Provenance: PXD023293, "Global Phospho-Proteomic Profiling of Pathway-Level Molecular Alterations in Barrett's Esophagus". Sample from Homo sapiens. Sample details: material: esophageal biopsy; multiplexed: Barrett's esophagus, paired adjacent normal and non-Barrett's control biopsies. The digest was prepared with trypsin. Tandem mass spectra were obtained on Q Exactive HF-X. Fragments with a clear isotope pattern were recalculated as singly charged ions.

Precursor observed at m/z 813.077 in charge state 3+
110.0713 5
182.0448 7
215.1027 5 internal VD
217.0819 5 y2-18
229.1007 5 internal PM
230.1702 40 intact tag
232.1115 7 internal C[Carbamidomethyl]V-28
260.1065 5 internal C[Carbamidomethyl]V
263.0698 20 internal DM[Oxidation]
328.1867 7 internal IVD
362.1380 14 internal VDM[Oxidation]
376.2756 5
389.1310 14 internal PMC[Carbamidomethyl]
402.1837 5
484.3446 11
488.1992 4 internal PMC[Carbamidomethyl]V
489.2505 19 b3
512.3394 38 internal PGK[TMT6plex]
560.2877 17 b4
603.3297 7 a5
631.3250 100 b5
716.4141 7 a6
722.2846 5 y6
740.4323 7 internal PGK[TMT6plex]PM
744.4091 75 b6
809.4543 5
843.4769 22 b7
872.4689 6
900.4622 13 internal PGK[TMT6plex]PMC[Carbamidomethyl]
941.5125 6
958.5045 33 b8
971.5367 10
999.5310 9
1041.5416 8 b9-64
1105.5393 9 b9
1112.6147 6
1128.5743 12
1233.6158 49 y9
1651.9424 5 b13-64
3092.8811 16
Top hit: [TMT6plex]-SGDAAIVDM[Oxidation]VPGK[TMT6plex]PMC[Carbamidomethyl]VES
Confidence in the match: 99%
PTMs: a TMT 6/10/11-plex tag on the N-terminus, oxidation on M9, a TMT 6/10/11-plex tag on K13 and carbamidomethylation on C16; Formula: C97[13C]8H175N23[15N]2O34S3; Calculated mass: 2436.2104 Da; Explained intensity: 84%; Specificity: one end was not made by the enzyme